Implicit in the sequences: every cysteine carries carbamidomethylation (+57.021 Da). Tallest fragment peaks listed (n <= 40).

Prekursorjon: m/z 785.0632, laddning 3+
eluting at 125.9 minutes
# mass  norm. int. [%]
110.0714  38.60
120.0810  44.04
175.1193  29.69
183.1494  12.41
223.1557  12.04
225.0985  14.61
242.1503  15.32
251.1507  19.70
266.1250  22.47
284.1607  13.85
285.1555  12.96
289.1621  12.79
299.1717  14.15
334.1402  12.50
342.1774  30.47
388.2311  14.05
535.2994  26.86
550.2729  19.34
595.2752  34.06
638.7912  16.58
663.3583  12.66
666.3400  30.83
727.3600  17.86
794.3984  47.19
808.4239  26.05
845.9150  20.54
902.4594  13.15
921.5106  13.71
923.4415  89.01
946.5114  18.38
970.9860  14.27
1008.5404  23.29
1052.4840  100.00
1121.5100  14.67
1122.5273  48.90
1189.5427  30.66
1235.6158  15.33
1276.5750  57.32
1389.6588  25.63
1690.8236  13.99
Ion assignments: imm. H = 110.0714; imm. F = 120.0810; y1 = 175.1193; int HL-CO = 223.1557; int SH = 225.0985; int HL = 251.1507; int GAH = 266.1250; b2 = 285.1555; y2 = 289.1621; b3 = 342.1774; y3 = 388.2311; y4 = 535.2994; b5 = 550.2729; y9(2+) = 595.2752; y10(2+) = 638.7912; b6 = 663.3583; y5 = 666.3400; y6 = 794.3984; y14(2+) = 845.9150; y15(2+) = 902.4594; y7 = 923.4415; b9-H2O = 946.5114; y16(2+) = 970.9860; y8 = 1052.4840; y9 = 1189.5427; y10 = 1276.5750; y11 = 1389.6588; y14 = 1690.8236
Top hit: [+43.0058]-LQGAHLTSILSHEEQMFVNR
Est. probability: 85%
Molecular formula: C101H161N31O32S | Calculated mass: 2352.1645 Da | Intensity explained: 78% | Backbone bonds with an ion: 16 of 19 | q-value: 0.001 | Neutral mass: 2352.168 Da | Residues the ladder does not order: L1-Q2, T7-I9

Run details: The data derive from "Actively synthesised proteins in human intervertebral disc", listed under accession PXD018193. The sample was prepared from Homo sapiens. Conditions of this sample: material: nucleus pulposus; clinical group: adolescent idiopathic scoliosis (young, non-degenerated); treatment: ex vivo explant culture with heavy arginine and lysine in hypoxia (1% oxygen); time: 7 days; medium: arginine- and lysine-free alpha-MEM with 10% dialysed FBS, Arg6 and Lys4. Proteins were subjected to digestion with trypsin. Note that the data were acquired on Orbitrap Fusion Lumos with HCD fragmentation.